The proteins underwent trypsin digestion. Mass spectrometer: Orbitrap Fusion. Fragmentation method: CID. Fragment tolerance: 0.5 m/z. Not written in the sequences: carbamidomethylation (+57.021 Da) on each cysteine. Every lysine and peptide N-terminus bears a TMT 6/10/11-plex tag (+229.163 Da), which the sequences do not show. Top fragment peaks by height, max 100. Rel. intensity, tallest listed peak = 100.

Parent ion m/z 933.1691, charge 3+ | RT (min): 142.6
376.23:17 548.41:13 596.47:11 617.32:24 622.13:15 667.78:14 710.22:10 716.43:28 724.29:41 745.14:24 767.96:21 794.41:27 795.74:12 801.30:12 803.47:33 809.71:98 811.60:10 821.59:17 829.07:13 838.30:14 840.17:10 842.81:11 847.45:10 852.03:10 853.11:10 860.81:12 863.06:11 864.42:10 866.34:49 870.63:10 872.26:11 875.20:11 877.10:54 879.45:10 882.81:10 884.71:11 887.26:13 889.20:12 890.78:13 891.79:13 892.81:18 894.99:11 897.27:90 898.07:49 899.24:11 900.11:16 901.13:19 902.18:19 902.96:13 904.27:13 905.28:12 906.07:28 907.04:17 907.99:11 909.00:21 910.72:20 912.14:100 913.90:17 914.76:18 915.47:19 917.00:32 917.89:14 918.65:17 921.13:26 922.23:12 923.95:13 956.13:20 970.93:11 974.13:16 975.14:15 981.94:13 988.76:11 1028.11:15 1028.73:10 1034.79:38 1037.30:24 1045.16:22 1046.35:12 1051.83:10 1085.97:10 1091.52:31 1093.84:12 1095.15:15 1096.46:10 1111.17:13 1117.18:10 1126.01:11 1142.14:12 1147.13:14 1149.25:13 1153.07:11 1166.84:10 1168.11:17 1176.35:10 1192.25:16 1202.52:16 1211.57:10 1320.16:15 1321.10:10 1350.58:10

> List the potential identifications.
1. KGEQTSSGTLSAFASYFNSK, probability 99%

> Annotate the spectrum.
887.26 y5
974.13 y6
1045.16 y7
1192.25 y8
901.13 b4
1176.35 b7
667.78 b9++
767.96 b11++
803.47 b12++
877.10 b13++
912.14 b14++
1037.30 b16++
1168.11 b18++
1211.57 b19++
745.14 a3
724.29 b10++ or y4
1046.35 y7 isotope

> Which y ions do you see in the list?
y5, y6, y7 and y8.

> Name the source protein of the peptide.
Disabled homolog 2 (DAB2, P98082), residues 670 to 689.

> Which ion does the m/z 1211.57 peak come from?
What appears at m/z 1211.57 is b19++, namely the first 19 residues (KGEQTSSGTLSAFASYFNS), charge 2+.

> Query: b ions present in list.
b4, b7, b9, b11, b12, b13, b14, b16, b18 and b19.